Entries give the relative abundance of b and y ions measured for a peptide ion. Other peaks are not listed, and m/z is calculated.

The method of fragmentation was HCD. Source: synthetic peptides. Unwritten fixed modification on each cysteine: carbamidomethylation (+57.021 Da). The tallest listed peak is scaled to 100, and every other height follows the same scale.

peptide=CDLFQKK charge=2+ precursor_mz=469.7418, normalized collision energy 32
147.1128 79 y1
275.2078 49 y2
276.0649 100 b2
389.1489 58 b3
403.2664 19 y3
550.3348 66 y4
663.4188 58 y5
778.4457 34 y6

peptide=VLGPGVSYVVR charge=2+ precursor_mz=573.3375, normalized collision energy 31
175.1190 5 y1
213.1598 21 b2
270.1812 7 b3
274.1874 1 y2
373.2558 3 y3
424.2554 3 b5
438.7505 61 y8^2+
467.2613 34 y9^2+
523.3239 1 b6
523.8033 5 y10^2+
536.3191 11 y4
623.3511 58 y5
722.4196 9 y6
779.4410 29 y7
876.4938 25 y8
933.5153 100 y9
1046.5994 6 y10

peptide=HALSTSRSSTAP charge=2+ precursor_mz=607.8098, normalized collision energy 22
116.0706 7 y1
209.1033 42 b2
322.1874 6 b3
514.7596 11 b10^2+
550.2782 100 b11^2+
806.4003 6 y8
893.4323 19 y9
1006.5164 50 y10
1077.5535 14 y11
1099.5491 10 b11